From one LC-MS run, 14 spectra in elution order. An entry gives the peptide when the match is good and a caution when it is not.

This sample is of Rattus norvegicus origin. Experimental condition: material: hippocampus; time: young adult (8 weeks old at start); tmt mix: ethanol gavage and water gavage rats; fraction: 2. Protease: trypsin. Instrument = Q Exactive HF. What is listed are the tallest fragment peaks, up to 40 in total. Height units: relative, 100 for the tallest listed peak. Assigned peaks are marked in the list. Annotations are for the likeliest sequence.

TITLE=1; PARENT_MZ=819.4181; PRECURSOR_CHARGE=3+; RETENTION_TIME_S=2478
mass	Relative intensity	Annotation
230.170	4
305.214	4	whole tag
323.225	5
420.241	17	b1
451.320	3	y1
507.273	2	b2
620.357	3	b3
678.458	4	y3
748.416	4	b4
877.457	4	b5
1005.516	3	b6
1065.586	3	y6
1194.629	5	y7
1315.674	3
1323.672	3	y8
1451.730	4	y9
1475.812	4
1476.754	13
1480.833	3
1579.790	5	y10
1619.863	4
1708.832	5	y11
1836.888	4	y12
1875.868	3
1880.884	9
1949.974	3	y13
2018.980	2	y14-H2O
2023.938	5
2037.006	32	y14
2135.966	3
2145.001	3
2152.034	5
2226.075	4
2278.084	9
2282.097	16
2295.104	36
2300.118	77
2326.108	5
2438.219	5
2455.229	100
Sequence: (tmtpro)-N(deam)SLQEQQEEEEEARK(tmtpro)
Confidence in the match: 0.99
Theoretical neutral mass: 2455.2324 Da | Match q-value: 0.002

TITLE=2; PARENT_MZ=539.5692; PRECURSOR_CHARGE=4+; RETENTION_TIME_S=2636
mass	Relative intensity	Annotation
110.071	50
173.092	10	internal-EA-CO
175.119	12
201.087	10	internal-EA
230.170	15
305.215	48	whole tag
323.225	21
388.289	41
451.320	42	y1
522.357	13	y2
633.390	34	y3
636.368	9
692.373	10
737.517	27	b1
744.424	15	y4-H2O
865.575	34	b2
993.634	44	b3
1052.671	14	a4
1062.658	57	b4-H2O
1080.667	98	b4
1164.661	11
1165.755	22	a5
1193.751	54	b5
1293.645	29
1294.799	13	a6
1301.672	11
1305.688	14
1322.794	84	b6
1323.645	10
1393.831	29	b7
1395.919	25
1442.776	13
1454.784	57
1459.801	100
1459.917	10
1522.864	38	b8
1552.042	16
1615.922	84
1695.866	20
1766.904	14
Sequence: (tmtpro)-K(tmtpro)QQSLEAEE(-h2o)AK(tmtpro)
Confidence in the match: 0.70
Not ruled out: (tmtpro)-K(tmtpro)QQSLEAE(-h2o)EAK(tmtpro) (prob. 0.15)
These differ only in where the modification sits.

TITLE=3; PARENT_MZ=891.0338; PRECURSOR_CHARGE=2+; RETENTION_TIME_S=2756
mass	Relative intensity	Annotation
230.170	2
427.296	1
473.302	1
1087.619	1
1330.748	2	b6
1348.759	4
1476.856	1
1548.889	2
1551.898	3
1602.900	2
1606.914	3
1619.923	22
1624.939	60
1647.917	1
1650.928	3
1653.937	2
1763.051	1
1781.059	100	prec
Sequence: (tmtpro)-AK(tmtpro)EELEK(tmtpro) plus a sodium ion in place of a proton (+21.982 Da), site not determined
Confidence in the match: 0.35

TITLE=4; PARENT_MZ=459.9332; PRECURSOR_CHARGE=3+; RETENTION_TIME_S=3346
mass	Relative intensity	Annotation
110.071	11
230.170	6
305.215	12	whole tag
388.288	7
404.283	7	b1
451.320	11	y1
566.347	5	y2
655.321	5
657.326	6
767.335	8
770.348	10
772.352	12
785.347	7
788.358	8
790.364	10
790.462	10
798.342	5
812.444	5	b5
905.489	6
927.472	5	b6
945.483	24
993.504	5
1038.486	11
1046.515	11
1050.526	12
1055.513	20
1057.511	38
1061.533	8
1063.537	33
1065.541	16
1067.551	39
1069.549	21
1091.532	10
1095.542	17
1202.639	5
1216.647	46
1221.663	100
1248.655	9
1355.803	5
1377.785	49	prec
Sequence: (tmtpro)-VLSADDK(tmtpro), carrying a sodium ion in place of a proton (+21.982 Da) at an undetermined site
Confidence in the match: 0.35

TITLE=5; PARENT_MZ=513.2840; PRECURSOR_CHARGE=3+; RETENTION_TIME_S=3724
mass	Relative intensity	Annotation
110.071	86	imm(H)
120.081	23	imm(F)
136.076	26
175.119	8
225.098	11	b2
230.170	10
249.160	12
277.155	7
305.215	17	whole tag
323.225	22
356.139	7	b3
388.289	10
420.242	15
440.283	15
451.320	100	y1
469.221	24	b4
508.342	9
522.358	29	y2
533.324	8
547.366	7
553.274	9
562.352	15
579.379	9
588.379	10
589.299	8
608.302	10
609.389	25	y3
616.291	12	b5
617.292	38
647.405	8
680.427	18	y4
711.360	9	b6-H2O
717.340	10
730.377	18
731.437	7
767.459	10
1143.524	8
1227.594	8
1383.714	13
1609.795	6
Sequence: HSMLFIEASAK(tmtpro)
Confidence in the match: 0.99
Theoretical neutral mass: 1536.8295 Da | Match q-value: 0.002

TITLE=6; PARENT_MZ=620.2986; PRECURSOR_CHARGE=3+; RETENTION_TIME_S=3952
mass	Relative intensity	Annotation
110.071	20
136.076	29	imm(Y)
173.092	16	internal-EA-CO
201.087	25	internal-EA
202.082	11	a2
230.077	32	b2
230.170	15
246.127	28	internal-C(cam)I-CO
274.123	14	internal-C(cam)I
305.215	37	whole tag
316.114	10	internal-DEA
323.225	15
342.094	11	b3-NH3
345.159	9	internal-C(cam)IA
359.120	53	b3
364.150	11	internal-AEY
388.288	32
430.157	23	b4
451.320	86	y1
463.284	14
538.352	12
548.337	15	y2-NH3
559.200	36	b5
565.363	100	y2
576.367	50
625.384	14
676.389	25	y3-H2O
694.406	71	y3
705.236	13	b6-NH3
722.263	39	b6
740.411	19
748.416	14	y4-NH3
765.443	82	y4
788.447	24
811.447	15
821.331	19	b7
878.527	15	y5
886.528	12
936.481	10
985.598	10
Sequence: NDEAEYVC(cam)IAENK(tmtpro)
Confidence in the match: 0.99
Theoretical neutral mass: 1857.8739 Da | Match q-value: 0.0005

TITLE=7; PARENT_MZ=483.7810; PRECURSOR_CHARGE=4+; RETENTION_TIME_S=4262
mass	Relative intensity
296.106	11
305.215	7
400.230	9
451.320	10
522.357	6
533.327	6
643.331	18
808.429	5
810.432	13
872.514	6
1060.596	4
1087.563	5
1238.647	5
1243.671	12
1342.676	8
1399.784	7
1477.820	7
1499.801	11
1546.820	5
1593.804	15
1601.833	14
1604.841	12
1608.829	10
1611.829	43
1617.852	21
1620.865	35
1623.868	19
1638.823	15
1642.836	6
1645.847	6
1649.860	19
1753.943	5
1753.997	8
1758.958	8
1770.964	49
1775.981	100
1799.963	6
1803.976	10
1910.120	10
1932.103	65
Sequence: no peptide assigned

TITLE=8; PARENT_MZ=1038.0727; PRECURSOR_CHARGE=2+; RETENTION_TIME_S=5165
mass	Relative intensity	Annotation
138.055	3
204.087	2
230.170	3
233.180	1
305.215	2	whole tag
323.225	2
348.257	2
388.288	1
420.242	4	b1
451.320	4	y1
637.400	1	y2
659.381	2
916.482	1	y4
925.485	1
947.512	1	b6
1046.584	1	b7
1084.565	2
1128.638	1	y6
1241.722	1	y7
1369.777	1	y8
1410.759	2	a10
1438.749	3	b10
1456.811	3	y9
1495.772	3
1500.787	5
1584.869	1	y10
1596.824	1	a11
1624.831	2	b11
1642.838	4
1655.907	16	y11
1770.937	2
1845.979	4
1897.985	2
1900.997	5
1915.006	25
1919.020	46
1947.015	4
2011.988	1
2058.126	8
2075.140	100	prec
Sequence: (tmtpro)-DAQSQLVLQEWK(tmtpro) plus a sodium ion in place of a proton (+21.982 Da), site not determined
Confidence in the match: 0.90

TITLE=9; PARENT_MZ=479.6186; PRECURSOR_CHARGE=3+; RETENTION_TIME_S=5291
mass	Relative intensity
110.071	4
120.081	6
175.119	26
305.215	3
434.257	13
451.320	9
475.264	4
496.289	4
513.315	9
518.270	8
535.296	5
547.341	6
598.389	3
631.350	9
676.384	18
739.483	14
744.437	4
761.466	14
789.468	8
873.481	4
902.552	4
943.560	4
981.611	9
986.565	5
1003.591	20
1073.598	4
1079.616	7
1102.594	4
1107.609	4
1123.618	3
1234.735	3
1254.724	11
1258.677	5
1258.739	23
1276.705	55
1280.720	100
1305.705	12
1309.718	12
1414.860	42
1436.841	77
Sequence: no reliable match

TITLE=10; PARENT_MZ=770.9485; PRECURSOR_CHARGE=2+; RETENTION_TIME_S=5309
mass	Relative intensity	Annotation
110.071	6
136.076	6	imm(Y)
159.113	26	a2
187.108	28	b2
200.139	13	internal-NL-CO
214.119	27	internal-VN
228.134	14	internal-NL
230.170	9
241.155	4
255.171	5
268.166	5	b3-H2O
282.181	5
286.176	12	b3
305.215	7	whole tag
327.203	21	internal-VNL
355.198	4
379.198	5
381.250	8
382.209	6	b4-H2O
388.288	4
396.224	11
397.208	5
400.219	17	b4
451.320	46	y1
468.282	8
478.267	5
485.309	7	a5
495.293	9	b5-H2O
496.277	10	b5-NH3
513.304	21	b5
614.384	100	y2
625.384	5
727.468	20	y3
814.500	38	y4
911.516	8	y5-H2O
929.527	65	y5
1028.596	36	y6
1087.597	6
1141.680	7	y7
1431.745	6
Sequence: SVVNLVDSIYK(tmtpro)
Confidence in the match: 0.99
Theoretical neutral mass: 1539.8833 Da | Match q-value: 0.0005

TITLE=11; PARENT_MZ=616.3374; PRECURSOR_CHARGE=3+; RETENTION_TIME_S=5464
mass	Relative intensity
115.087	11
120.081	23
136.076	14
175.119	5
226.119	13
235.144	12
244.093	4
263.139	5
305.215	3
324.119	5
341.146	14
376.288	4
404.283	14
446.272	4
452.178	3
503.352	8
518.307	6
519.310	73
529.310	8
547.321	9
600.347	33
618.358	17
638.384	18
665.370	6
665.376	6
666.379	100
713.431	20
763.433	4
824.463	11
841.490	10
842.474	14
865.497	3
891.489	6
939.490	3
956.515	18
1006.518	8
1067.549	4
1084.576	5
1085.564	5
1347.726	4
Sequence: unassigned

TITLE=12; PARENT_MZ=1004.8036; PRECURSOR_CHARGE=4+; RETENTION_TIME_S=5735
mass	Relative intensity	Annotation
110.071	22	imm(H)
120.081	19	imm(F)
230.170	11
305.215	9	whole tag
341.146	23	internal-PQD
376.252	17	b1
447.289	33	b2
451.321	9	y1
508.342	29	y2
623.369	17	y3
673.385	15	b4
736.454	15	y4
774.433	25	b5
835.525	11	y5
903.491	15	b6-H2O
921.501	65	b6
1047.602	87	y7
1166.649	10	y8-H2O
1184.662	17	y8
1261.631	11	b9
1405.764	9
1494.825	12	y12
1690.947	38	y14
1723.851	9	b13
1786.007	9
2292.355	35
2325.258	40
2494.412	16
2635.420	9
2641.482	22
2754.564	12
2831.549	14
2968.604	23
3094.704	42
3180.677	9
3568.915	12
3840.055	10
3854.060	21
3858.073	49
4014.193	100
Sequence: (tmtpro)-AAPETFPQDIFSN(deam)GLK(tmtpro)PVGGPVHPDVLDGK(tmtpro)
Confidence in the match: 0.90
Theoretical neutral mass: 4015.1877 Da

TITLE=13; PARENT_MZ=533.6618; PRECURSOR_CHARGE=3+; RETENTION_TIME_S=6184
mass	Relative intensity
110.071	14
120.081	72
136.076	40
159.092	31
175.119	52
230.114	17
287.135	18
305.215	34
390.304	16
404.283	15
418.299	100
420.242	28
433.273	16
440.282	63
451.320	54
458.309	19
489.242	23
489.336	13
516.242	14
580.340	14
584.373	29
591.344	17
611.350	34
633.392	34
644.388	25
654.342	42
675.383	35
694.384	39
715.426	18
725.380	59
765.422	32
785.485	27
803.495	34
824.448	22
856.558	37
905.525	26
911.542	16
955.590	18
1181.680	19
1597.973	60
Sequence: unknown

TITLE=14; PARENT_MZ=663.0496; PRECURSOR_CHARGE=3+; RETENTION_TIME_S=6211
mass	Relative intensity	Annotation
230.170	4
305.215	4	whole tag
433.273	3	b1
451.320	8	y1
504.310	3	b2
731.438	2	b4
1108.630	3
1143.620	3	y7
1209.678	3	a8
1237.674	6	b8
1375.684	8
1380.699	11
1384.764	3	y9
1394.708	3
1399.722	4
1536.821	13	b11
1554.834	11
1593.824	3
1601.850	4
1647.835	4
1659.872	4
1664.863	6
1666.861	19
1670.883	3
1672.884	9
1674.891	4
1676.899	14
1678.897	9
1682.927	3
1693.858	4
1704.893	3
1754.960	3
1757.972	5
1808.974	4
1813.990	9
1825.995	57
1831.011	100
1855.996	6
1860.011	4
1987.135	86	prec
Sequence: (tmtpro)-QAVQILEELADK(tmtpro) + a sodium ion in place of a proton (+21.982 Da) (site open)
Confidence in the match: 0.40